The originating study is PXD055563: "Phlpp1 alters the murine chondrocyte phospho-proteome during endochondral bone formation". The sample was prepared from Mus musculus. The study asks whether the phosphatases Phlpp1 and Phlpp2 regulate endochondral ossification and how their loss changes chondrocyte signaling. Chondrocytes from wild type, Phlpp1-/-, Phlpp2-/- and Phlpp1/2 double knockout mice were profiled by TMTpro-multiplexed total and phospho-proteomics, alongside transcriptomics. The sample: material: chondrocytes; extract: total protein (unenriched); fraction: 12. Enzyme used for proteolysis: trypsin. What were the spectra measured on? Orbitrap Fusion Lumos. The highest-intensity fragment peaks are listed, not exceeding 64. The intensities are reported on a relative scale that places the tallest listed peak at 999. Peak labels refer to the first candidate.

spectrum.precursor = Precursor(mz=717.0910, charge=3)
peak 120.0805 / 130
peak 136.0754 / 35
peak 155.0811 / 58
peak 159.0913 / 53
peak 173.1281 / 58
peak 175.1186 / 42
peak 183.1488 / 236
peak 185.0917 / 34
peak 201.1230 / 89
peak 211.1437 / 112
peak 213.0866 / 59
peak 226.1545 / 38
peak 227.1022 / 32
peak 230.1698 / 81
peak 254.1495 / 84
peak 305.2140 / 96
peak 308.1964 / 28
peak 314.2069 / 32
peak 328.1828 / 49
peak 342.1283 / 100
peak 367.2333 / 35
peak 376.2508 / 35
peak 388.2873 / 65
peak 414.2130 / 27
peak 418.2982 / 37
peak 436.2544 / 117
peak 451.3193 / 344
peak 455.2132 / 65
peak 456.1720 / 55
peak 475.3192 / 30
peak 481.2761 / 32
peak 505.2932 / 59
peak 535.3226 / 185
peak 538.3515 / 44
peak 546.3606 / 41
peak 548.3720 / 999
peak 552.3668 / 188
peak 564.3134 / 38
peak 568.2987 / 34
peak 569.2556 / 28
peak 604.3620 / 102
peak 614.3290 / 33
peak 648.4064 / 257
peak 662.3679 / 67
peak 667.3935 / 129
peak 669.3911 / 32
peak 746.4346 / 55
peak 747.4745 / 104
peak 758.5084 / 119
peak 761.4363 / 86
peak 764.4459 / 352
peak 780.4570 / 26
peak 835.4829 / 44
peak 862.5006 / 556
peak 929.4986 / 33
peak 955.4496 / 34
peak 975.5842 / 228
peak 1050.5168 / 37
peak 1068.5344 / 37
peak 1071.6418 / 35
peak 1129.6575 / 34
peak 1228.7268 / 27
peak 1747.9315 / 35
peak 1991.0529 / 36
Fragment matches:
ion	m/z
immonium W	159.0913
a2	173.1281
b2	201.1230
cleaved tag	305.2140
int(PLP)	308.1964
b3	314.2069
int(PED)	342.1283
int(LWN)	414.2130
y1	451.3193
int(PEDL)	455.2132
int(NPED)	456.1720
y2	548.3720
int(PEDLI)	568.2987
b5	614.3290
y4	758.5084
b8	955.4496
b9-H2O	1050.5168
b9	1068.5344
Leading candidate: TVLWNPEDLIPLPIPK(+304.21), probability 99%
Precursor mass error: -0.3 ppm
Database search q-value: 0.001
Species: Mus musculus
Measured neutral mass: 2148.251 Da